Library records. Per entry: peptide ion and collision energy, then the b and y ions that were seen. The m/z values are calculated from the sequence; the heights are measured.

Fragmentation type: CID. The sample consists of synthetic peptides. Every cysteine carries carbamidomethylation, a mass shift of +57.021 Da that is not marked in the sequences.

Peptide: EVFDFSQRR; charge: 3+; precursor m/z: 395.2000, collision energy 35
{166.11, 4} [y2^2+]; {175.12, 6} [y1]; {229.12, 9} [b2];
{230.14, 17} [y3^2+]; {273.66, 243} [y4^2+]; {331.22, 7} [y2];
{347.19, 504} [y5^2+]; {404.71, 872} [y6^2+]; {459.28, 1} [y3];
{478.24, 999} [y7^2+]; {491.21, 4} [b4]; {505.24, 3} [b8^2+];
{527.78, 2} [y8^2+]; {546.31, 1} [y4]; {638.28, 1} [b5];
{693.38, 1} [y5]; {853.37, 1} [b7]; {955.47, 1} [y7]

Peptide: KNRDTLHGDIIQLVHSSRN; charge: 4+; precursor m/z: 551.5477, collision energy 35
{172.10, 4} [b4^3+]; {200.13, 10} [b3^2+]; {205.78, 2} [b5^3+];
{232.12, 3} [y4^2+]; {243.47, 45} [b6^3+]; {257.64, 22} [b4^2+];
{271.48, 11} [y7^3+]; {289.16, 22} [b7^3+]; {289.16, 22} [y2];
{300.65, 269} [y5^2+]; {308.16, 25} [b5^2+]; {308.17, 25} [b8^3+];
{314.17, 15} [y8^3+]; {346.51, 31} [b9^3+]; {350.18, 118} [y6^2+];
{376.19, 117} [y3]; {384.20, 31} [b10^3+]; {389.56, 41} [y10^3+];
{399.25, 59} [b3]; {406.72, 44} [y7^2+]; {421.90, 25} [b11^3+];
{433.24, 618} [b7^2+]; {461.75, 127} [b8^2+]; {463.23, 525} [y4];
{464.58, 324} [b12^3+]; {470.75, 89} [y8^2+]; {492.60, 432} [y13^3+];
{502.28, 170} [b13^3+]; {514.27, 373} [b4]; {519.26, 463} [b9^2+];
{527.29, 336} [y9^2+]; {530.29, 215} [y14^3+]; {535.30, 209} [b14^3+];
{563.97, 172} [y15^3+]; {575.80, 386} [b10^2+]; {580.99, 210} [b15^3+];
{600.28, 954} [y5]; {602.31, 111} [y16^3+]; {615.32, 72} [b5];
{632.34, 538} [b11^2+]; {639.01, 59} [b17^3+]; {641.35, 222} [y11^2+];
{654.35, 129} [y17^3+]; {669.86, 632} [y12^2+]; {692.36, 381} [y18^3+];
{696.37, 999} [b12^2+]; {699.35, 247} [y6]; {728.40, 203} [b6];
{738.39, 675} [y13^2+]; {752.92, 956} [b13^2+]; {794.93, 87} [y14^2+];
{802.45, 578} [b14^2+]; {812.44, 93} [y7]; {845.46, 29} [y15^2+];
{865.46, 16} [b7]; {902.97, 5} [y16^2+]; {914.49, 5} [b16^2+];
{922.49, 15} [b8]; {940.50, 48} [y8]; {1037.51, 16} [b9];
{1038.04, 7} [y18^2+]; {1053.58, 9} [y9]; {1150.60, 3} [b10];
{1166.66, 2} [y10]; {1263.68, 3} [b11]; {1338.71, 1} [y12];
{1391.74, 1} [b12]

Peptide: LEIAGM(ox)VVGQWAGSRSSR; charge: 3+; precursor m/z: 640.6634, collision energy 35
{243.13, 167} [b2]; {253.15, 1} [y4^2+]; {262.15, 2} [y2];
{296.66, 2} [y5^2+]; {325.17, 12} [y6^2+]; {349.18, 2} [y3];
{356.22, 64} [b3]; {360.69, 13} [y7^2+]; {427.26, 46} [b4];
{453.73, 22} [y8^2+]; {484.28, 7} [b5]; {505.28, 5} [y4];
{517.76, 20} [y9^2+]; {546.27, 107} [y10^2+]; {595.80, 77} [y11^2+];
{631.31, 79} [b6]; {645.34, 13} [y12^2+]; {718.86, 67} [y13^2+];
{720.37, 4} [y7]; {730.38, 21} [b7]; {747.37, 522} [y14^2+];
{782.89, 621} [y15^2+]; {786.40, 7} [b15^2+]; {829.45, 25} [b8];
{839.43, 999} [y16^2+]; {873.44, 5} [b17^2+]; {886.47, 9} [b9];
{903.95, 81} [y17^2+]; {906.45, 3} [y8]; {1014.53, 4} [b10];
{1091.53, 2} [y10]; {1200.61, 1} [b11]; {1271.65, 1} [b12];
{1415.70, 1} [b14]

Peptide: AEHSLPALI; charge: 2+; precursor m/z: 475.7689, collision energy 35
{201.09, 2} [b2]; {213.09, 1} [b4^2+]; {245.19, 70} [y2];
{269.63, 1} [b5^2+]; {316.22, 5} [y3]; {318.16, 1} [b6^2+];
{338.15, 4} [b3]; {353.68, 23} [b7^2+]; {410.22, 999} [b8^2+];
{413.28, 98} [y4]; {425.18, 3} [b4]; {440.25, 2} [y8^2+];
{526.36, 2} [y5]; {538.26, 95} [b5]; {613.39, 1} [y6];
{635.31, 10} [b6]; {706.35, 140} [b7]; {750.45, 2} [y7];
{819.44, 458} [b8]

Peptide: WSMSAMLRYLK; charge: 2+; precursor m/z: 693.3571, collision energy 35
{260.20, 88} [y2]; {274.12, 168} [b2]; {405.16, 55} [b3];
{412.25, 18} [y6^2+]; {423.26, 229} [y3]; {482.23, 103} [b8^2+];
{491.28, 143} [y8^2+]; {492.19, 59} [b4]; {556.80, 718} [y9^2+];
{563.23, 172} [b5]; {563.76, 172} [b9^2+]; {579.36, 487} [y4];
{600.32, 641} [y10^2+]; {620.30, 113} [b10^2+]; {694.27, 2} [b6];
{807.35, 75} [b7]; {823.49, 850} [y6]; {894.52, 617} [y7];
{963.45, 494} [b8]; {981.55, 999} [y8]; {1112.60, 566} [y9];
{1126.52, 365} [b9]; {1199.63, 220} [y10]; {1239.60, 939} [b10]

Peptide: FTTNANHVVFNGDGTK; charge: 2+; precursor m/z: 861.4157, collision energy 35
{249.12, 15} [b2]; {305.18, 253} [y3]; {350.17, 5} [b3];
{420.21, 43} [y4]; {443.21, 8} [b8^2+]; {464.21, 18} [b4];
{468.74, 18} [y9^2+]; {477.23, 166} [y5]; {535.25, 76} [b5];
{537.27, 27} [y10^2+]; {566.28, 8} [b10^2+]; {591.27, 284} [y6];
{594.29, 27} [y11^2+]; {623.30, 44} [b11^2+]; {629.81, 37} [y12^2+];
{649.29, 58} [b6]; {651.81, 8} [b12^2+]; {686.83, 222} [y13^2+];
{709.33, 34} [b13^2+]; {737.36, 518} [y14^2+]; {738.34, 805} [y7];
{786.35, 345} [b7]; {787.88, 165} [y15^2+]; {788.36, 67} [b15^2+];
{837.41, 999} [y8]; {885.42, 485} [b8]; {936.48, 545} [y9];
{984.49, 716} [b9]; {1073.54, 505} [y10]; {1131.56, 196} [b10];
{1187.58, 407} [y11]; {1245.60, 179} [b11]; {1258.62, 244} [y12];
{1302.62, 36} [b12]; {1372.66, 93} [y13]; {1417.65, 601} [b13];
{1473.71, 56} [y14]; {1474.67, 51} [b14]; {1574.76, 64} [y15];
{1575.72, 107} [b15]

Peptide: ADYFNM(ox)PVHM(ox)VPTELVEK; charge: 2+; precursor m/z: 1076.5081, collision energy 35
{350.13, 19} [b3]; {375.22, 141} [y3]; {488.31, 170} [y4];
{531.28, 231} [y9^2+]; {546.23, 90} [b9^2+]; {611.25, 77} [b5];
{617.35, 193} [y5]; {619.75, 96} [b10^2+]; {649.34, 48} [y11^2+];
{669.29, 149} [b11^2+]; {718.40, 178} [y6]; {758.28, 199} [b6];
{771.39, 153} [y13^2+]; {815.45, 950} [y7]; {828.41, 187} [y14^2+];
{832.86, 64} [b14^2+]; {855.33, 126} [b7]; {889.40, 165} [b15^2+];
{901.94, 201} [y15^2+]; {914.52, 218} [y8]; {938.93, 174} [b16^2+];
{983.48, 999} [y16^2+]; {1003.46, 379} [b17^2+]; {1061.55, 578} [y9];
{1091.46, 119} [b9]; {1198.61, 236} [y10]; {1238.50, 179} [b10];
{1297.68, 86} [y11]; {1337.57, 587} [b11]; {1394.73, 707} [y12];
{1434.62, 38} [b12]; {1535.67, 102} [b13]; {1541.77, 23} [y13];
{1664.71, 85} [b14]; {1777.79, 73} [b15]; {1876.86, 125} [b16]

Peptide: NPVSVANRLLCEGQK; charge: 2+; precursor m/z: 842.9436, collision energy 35
{275.17, 29} [y2]; {311.17, 138} [b3]; {332.19, 267} [y3];
{398.20, 97} [b4]; {424.22, 13} [y7^2+]; {461.24, 144} [y4];
{476.27, 40} [b9^2+]; {497.27, 37} [b5]; {502.27, 16} [y8^2+];
{559.29, 57} [y9^2+]; {568.31, 432} [b6]; {621.27, 513} [y5];
{644.35, 75} [y11^2+]; {677.35, 119} [b12^2+]; {682.35, 58} [b7];
{687.86, 222} [y12^2+]; {705.86, 100} [b13^2+]; {734.35, 290} [y6];
{737.40, 244} [y13^2+]; {769.89, 118} [b14^2+]; {785.92, 412} [y14^2+];
{838.45, 5} [b8]; {847.43, 37} [y7]; {951.54, 359} [b9];
{1003.54, 106} [y8]; {1064.62, 999} [b10]; {1117.58, 326} [y9];
{1188.62, 387} [y10]; {1224.65, 290} [b11]; {1287.68, 176} [y11];
{1353.69, 493} [b12]; {1374.72, 415} [y12]; {1410.72, 143} [b13];
{1473.78, 47} [y13]; {1538.77, 166} [b14]; {1570.84, 2} [y14]

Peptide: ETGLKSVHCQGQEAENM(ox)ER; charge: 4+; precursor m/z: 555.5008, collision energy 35
{175.12, 37} [y1]; {226.10, 30} [y3^2+]; {231.10, 7} [b2];
{265.15, 1} [b5^2+]; {283.12, 175} [y4^2+]; {288.12, 10} [b3];
{304.16, 181} [y2]; {347.64, 139} [y5^2+]; {358.20, 2} [b7^2+];
{383.16, 215} [y6^2+]; {399.86, 29} [b11^3+]; {401.20, 10} [b4];
{426.73, 19} [b8^2+]; {442.55, 65} [b12^3+]; {447.68, 54} [y7^2+];
{451.20, 203} [y3]; {485.56, 566} [b13^3+]; {502.20, 60} [y12^3+];
{506.75, 19} [b9^2+]; {509.24, 868} [b14^3+]; {511.71, 33} [y8^2+];
{529.30, 51} [b5]; {540.22, 213} [y9^2+]; {564.24, 9} [y14^3+];
{565.24, 886} [y4]; {570.78, 10} [b10^2+]; {590.27, 150} [b16^3+];
{599.29, 93} [b11^2+]; {604.25, 17} [y10^2+]; {606.93, 5} [y15^3+];
{663.32, 378} [b12^2+]; {663.64, 378} [y17^3+]; {694.28, 999} [y5];
{697.32, 55} [y18^3+]; {715.40, 14} [b7]; {752.80, 9} [y12^2+];
{763.36, 744} [b14^2+]; {765.32, 187} [y6]; {827.88, 349} [b15^2+];
{852.46, 3} [b8]; {884.90, 28} [b16^2+]; {894.36, 45} [y7];
{1022.42, 2} [y8]; {1079.44, 3} [y9]

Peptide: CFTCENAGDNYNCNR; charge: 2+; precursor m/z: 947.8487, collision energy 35
{289.16, 29} [y2]; {308.11, 42} [b2]; {409.15, 90} [b3];
{449.19, 182} [y3]; {478.19, 3} [y7^2+]; {542.22, 3} [y9^2+];
{563.24, 408} [y4]; {569.18, 30} [b4]; {599.24, 8} [y10^2+];
{698.23, 112} [b5]; {726.30, 257} [y5]; {743.78, 63} [y12^2+];
{794.30, 235} [y13^2+]; {812.27, 113} [b6]; {840.34, 484} [y6];
{883.31, 326} [b7]; {940.33, 11} [b8]; {955.37, 180} [y7];
{1012.39, 999} [y8]; {1055.36, 188} [b9]; {1083.43, 441} [y9];
{1169.40, 82} [b10]; {1197.47, 429} [y10]; {1326.51, 189} [y11];
{1332.46, 142} [b11]; {1446.50, 71} [b12]; {1486.54, 178} [y12];
{1587.59, 131} [y13]; {1606.54, 30} [b13]; {1720.58, 35} [b14]